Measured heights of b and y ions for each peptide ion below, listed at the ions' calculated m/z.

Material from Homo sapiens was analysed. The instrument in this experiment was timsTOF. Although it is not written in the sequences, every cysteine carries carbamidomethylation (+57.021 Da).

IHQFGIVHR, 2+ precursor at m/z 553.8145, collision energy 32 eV
379.209 19 b3
411.246 64 y3
526.277 46 b4
581.352 39 y5
583.299 66 b5
728.420 100 y6
856.479 38 y7
993.538 8 y8

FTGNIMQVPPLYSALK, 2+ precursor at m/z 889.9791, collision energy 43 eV
331.234 40 y3
418.266 100 y4
420.188 28 b4
533.272 35 b5
581.329 31 y5
664.312 39 b6
694.413 26 y6
791.466 83 y7
792.371 38 b7
888.519 88 y8
891.439 38 b8
987.587 37 y9
1085.545 34 b10
1115.646 29 y10
1246.686 19 y11
1359.771 35 y12

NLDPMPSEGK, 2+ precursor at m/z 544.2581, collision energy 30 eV
228.134 72 b2
343.161 55 b3
420.209 61 y4
517.262 39 y5
571.254 48 b5
648.302 59 y6
745.355 100 y7
860.382 98 y8
973.466 8 y9

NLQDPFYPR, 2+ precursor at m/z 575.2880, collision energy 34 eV
228.134 38 b2
272.172 52 y2
356.193 18 b3
435.235 33 y3
582.303 40 y4
679.356 100 y5
794.383 54 y6
922.442 58 y7

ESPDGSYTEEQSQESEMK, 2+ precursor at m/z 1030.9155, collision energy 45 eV
407.196 100 y3
429.162 60 b4
623.271 22 y5
751.329 94 y6
837.326 50 b8
838.361 94 y7
966.420 54 y8
1095.411 56 b10
1095.462 70 y9
1223.470 59 b11
1438.560 88 b13

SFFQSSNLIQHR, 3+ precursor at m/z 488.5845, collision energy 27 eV
312.178 25 y2
382.176 47 b3
434.243 78 y7++
440.236 100 y3
477.759 46 y8++
541.789 53 y9++
553.320 67 y4
615.323 47 y10++
666.405 32 y5
780.448 38 y6
867.480 75 y7
954.512 47 y8

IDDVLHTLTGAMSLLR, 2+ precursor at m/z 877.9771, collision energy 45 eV
344.145 73 b3
443.214 68 b4
488.319 51 y4
556.298 71 b5
619.360 46 y5
693.357 80 b6
747.418 73 y7
794.404 8 b7
848.466 70 y8
907.488 24 b8
961.550 100 y9
1008.536 40 b9
1062.598 80 y10
1199.656 19 y11

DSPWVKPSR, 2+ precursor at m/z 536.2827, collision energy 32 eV
300.119 51 b3
359.204 96 y3
487.299 100 y4
586.367 36 y5
713.362 27 b6
772.446 49 y6
810.414 48 b7
869.499 40 y7
897.446 31 b8

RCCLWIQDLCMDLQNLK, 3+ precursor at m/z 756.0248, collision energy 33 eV
374.240 27 y3
388.670 51 b5++
477.170 30 b3
502.298 31 y4
509.241 63 b7++
511.244 100 y8++
566.755 53 b8++
567.786 41 y9++
590.254 91 b4
615.382 20 y5
623.297 41 b9++
625.299 34 y10++
689.329 30 y11++
730.409 49 y6
745.871 32 y12++
776.333 66 b5
861.450 40 y7
889.417 33 b6
1017.476 24 b7
1021.481 54 y8
1132.503 27 b8
1134.565 21 y9
1249.592 28 y10
1377.650 31 y11

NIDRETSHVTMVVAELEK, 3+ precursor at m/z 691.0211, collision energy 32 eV
477.225 74 b8++
526.760 64 b9++
577.283 63 b10++
589.319 52 y5
688.388 64 y6
692.338 28 b12++
741.872 77 b13++
787.456 30 y7
816.385 50 b7
841.912 100 b15++
918.496 42 y8
953.444 48 b8
1019.544 59 y9